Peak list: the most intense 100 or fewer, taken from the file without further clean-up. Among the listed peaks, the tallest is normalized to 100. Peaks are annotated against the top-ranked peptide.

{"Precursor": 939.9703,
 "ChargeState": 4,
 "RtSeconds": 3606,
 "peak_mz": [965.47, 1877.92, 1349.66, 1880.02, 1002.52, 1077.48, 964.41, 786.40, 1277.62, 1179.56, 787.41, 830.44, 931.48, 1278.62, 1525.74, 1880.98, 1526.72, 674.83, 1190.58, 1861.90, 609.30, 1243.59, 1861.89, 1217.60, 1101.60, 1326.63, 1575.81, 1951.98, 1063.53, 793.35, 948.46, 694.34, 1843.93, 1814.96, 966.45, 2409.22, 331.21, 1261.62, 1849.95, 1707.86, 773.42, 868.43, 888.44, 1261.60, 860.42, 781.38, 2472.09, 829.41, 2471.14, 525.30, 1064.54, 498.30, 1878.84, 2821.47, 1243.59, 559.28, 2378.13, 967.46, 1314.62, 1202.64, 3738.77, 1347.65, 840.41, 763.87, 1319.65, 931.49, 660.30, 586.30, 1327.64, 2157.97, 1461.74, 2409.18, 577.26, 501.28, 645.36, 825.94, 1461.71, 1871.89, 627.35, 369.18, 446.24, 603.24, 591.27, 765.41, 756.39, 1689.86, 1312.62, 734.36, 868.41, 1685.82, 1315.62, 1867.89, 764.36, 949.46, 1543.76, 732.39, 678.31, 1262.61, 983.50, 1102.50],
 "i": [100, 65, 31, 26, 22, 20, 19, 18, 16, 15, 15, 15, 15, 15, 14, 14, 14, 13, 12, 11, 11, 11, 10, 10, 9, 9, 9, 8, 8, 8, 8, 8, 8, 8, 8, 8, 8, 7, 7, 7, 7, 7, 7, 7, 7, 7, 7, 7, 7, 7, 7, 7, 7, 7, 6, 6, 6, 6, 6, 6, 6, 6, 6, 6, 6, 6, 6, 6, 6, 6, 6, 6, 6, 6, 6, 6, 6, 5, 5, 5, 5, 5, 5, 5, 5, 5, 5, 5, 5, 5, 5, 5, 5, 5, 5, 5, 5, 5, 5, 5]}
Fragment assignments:
| m/z | ion |
|---|---|
| 331.21 | y3 |
| 446.24 | y4 |
| 609.30 | y5 |
| 781.38 | y7 |
| 868.41 | y8 |
| 965.47 | y9 |
| 1179.56 | y11 |
| 1326.63 | y12 |
| 1951.98 | y18 |
| 2409.18 | y23 |
| 964.41 | b9 |
| 1077.48 | b10 |
| 1190.58 | b11 |
| 1261.60 | b12 |
| 764.36 | y7-NH3 |
| 948.46 | y9-NH3 |
| 868.43 | y16-H2O 2+ |
| 603.24 | b6-NH3 |
| 1243.59 | b12-H2O |
| 559.28 | internal PTSTAT |
| 949.46 | y9-NH3 iso1 |
| 1262.61 | b12 iso1 |
| 1327.64 | y12 iso1 |
Candidate: NGTFEASEQILASPTSTATPVTNLFDVPSTAYN(deam)GVR 90%
PTMs: deamidation on N33 | Chemical formula: C164H254N42O59 | Mass error: +9.4 ppm | Share of listed intensity explained: 29% | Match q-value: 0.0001 | Measured neutral mass: 3755.852 Da | Residues the ladder does not order: N1-Q9, P14-A18, T19-L24, D26-V27, T30-A31, G34-R36

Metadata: The sample material stems from Chryseobacterium nematophagum. The sample: material: culture supernatant (secreted proteins); genotype: wild type; time: overnight culture; extract: TCA precipitation. Digestion was done with trypsin. Acquisition instrument: timsTOF HT.